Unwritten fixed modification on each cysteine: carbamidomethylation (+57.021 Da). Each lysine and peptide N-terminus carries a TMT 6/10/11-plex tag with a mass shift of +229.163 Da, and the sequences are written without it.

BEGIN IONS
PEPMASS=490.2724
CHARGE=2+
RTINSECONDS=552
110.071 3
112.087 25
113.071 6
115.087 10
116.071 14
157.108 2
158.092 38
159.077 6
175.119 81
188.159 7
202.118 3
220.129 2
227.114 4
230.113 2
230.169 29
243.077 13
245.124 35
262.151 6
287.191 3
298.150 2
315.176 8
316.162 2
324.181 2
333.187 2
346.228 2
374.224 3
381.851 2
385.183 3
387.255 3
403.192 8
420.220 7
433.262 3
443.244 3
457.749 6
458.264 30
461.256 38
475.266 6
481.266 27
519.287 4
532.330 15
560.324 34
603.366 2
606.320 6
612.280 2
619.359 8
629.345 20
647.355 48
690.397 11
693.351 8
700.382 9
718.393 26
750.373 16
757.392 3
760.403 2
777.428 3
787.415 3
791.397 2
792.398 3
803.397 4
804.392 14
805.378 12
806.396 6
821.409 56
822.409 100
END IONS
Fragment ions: 112.087 (Imm-R-17), 157.108 (y1-18), 158.092 (y1-17), 159.077 (internal SA), 175.119 (y1), 230.169 (intact tag), 245.124 (y2-17), 262.151 (y2), 287.191 (b1), 315.176 (y3-18), 316.162 (y3-17), 333.187 (y3), 346.228 (a2), 374.224 (b2), 403.192 (y4-17), 420.220 (y4), 433.262 (a3), 443.244 (b3-18), 461.256 (b3), 481.266 (precursor-18^2+), 519.287 (y5), 532.330 (a4), 560.324 (b4), 606.320 (y6), 619.359 (a5), 629.345 (b5-18), 647.355 (b5), 690.397 (a6), 693.351 (y7), 700.382 (b6-18), 718.393 (b6), 787.415 (b7-18)
Assignment: GSSVSASR [0.99]
Modifications: only the fixed ones
Monoisotopic mass: 978.5297 Da
Error: +0.5 ppm
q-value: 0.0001
Protein match: Dynamin-binding protein (DNMBP, Q6XZF7)
Stretches of unproven order: none

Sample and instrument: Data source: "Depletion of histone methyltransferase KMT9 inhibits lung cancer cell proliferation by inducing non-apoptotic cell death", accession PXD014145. Derived from Homo sapiens. Recorded for this sample: strain: A549; material: cells; time: 3 days after transfection; medium: DMEM with 10% fetal calf serum; mixed conditions: siControl and siKMT9alpha knock-down, 4 replicates each. The proteins were cleaved with trypsin. Acquisition details: instrument Q Exactive, fragmentation HCD.